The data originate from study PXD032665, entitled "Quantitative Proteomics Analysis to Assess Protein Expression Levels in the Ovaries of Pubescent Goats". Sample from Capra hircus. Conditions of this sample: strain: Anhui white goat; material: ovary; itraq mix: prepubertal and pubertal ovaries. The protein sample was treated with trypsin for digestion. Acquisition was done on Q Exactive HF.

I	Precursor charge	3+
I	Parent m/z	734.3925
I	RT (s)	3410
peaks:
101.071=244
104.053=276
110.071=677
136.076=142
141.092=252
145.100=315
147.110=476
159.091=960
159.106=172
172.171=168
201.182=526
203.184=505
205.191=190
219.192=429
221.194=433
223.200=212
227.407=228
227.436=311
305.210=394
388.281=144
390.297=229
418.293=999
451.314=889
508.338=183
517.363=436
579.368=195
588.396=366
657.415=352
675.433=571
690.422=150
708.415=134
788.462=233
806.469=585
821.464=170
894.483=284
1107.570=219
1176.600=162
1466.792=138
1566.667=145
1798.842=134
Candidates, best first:
1. (+304.21)-IVASMWDSLGEEQK(+304.21) (prob. 0.99)
Theoretical neutral mass: 2200.1659 Da | Intensity explained: 55% | Bonds covered: 10 of 13
Annotated peaks: {"Imm-Q": 101.07, "Imm-M": 104.05, "Imm-W": 159.09, "tag ion": 305.21, "a1": 390.30, "b1": 418.29, "y1": 451.31, "b2": 517.36, "y2": 579.37, "b3": 588.40, "b4-H2O": 657.42, "b4": 675.43, "y3": 708.42, "b5-H2O": 788.46, "b5": 806.47, "y5": 894.48, "b7": 1107.57, "b8-H2O": 1176.60}